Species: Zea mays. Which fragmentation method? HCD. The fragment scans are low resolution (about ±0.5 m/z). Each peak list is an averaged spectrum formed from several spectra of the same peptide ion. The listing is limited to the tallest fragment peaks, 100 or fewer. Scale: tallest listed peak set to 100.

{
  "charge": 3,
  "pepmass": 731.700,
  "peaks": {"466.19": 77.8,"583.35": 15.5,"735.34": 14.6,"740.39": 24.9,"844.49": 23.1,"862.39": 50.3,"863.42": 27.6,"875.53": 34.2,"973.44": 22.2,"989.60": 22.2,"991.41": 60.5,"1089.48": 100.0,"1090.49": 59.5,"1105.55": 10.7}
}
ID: LLAHFASYGEIEEGPLGFDK, probable
Bonds covered: 5 of 19
Stretches of unproven order: L1-S7, Y8-E10, E13-L16, G17-K20
Peak assignments: 1089.48 -> b10; 466.19 -> y4; 991.41 -> y9; 1090.49 -> b10 13C; 862.39 -> y8; 863.42 -> y8 13C; 740.39 -> b7; 844.49 -> y8-H2O; 973.44 -> y9-H2O